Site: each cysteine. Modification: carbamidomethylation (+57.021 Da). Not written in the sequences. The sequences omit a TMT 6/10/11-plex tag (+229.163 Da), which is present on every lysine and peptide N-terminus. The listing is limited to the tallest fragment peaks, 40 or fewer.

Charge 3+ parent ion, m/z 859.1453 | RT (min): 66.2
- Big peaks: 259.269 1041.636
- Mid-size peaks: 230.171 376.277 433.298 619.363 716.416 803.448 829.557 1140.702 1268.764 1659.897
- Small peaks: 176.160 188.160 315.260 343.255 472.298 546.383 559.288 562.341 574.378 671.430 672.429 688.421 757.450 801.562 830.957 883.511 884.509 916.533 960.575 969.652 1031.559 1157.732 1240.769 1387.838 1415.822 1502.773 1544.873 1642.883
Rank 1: LEKPDVQFEDISPGEGK, confident, 99%
Mods: only the fixed ones
Molecular formula: C107[13C]12H190N23[15N]3O36
Calculated monoisotopic mass: 2574.4150 Da
Precursor error: -0.3 ppm
Cleavages seen: 15 of 16
From protein: Putative Rieske 2Fe-2S iron-sulfur protein YhfW (yhfW, O07622)
Species: Bacillus subtilis
Measured neutral mass: 2574.414 Da
Peak labels:
ion	m/z
b5	1041.636
b10	1659.897
whole tag	230.171
y5	716.416
b7	1268.764
y6	803.448
y2	433.298
y4	619.363
y1	376.277
b3	829.557
b6	1140.702
b1	343.255
b2	472.298
a7	1240.769
a1	315.260
b8	1415.822
a3	801.562
a8	1387.838
b9	1544.873
y3	562.341
y7	916.533
y8	1031.559
b10-NH3	1642.883

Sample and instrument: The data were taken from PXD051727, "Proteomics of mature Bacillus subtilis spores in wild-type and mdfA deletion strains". The sample derives from Bacillus subtilis PY79. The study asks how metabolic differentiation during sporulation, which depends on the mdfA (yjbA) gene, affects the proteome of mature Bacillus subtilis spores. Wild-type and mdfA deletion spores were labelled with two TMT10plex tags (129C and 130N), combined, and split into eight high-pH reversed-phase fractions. Recorded for this sample: strain: PY79; material: mature spores; extract: high pH reversed-phase peptide fraction; fraction: 4. Protein digestion was performed with trypsin. The instrument was Orbitrap Fusion.